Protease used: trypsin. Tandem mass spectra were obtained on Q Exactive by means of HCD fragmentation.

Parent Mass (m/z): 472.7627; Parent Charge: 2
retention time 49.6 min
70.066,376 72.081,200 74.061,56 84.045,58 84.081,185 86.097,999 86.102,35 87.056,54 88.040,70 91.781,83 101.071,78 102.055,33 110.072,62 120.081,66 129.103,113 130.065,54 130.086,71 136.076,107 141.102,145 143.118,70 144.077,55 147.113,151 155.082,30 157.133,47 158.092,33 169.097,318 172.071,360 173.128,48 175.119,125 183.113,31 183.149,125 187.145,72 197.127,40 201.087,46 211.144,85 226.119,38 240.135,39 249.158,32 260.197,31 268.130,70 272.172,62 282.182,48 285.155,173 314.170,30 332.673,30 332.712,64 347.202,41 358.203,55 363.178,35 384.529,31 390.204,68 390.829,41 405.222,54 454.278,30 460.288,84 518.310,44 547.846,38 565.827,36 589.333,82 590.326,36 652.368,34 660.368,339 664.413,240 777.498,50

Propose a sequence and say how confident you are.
{"NGIAELATR": "99%"}

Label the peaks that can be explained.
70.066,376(unassigned) 72.081,200(unassigned) 74.061,56(immonium T) 84.045,58(immonium E-H2O) 84.081,185(unassigned) 86.097,999(immonium L/I) 86.102,35(unassigned) 87.056,54(a1) 88.040,70(unassigned) 91.781,83(unassigned) 101.071,78(unassigned) 102.055,33(immonium E) 110.072,62(unassigned) 120.081,66(unassigned) 129.103,113(unassigned) 130.065,54(unassigned) 130.086,71(unassigned) 136.076,107(unassigned) 141.102,145(unassigned) 143.118,70(unassigned) 144.077,55(a2) 147.113,151(unassigned) 155.082,30(unassigned) 157.133,47(unassigned) 158.092,33(y1-NH3) 169.097,318(unassigned) 172.071,360(b2) 173.128,48(unassigned) 175.119,125(y1) 183.113,31(unassigned) 183.149,125(unassigned) 187.145,72(unassigned) 197.127,40(unassigned) 201.087,46(unassigned) 211.144,85(unassigned) 226.119,38(unassigned) 240.135,39(unassigned) 249.158,32(unassigned) 260.197,31(unassigned) 268.130,70(b3-NH3) 272.172,62(unassigned) 282.182,48(unassigned) 285.155,173(b3) 314.170,30(internal IAE) 332.673,30(unassigned) 332.712,64(unassigned) 347.202,41(y3) 358.203,55(unassigned) 363.178,35(unassigned) 384.529,31(unassigned) 390.204,68(unassigned) 390.829,41(unassigned) 405.222,54(unassigned) 454.278,30(unassigned) 460.288,84(y4) 518.310,44(unassigned) 547.846,38(unassigned) 565.827,36(unassigned) 589.333,82(y5) 590.326,36(unassigned) 652.368,34(unassigned) 660.368,339(y6) 664.413,240(unassigned) 777.498,50(unassigned)

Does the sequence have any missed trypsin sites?
No, none.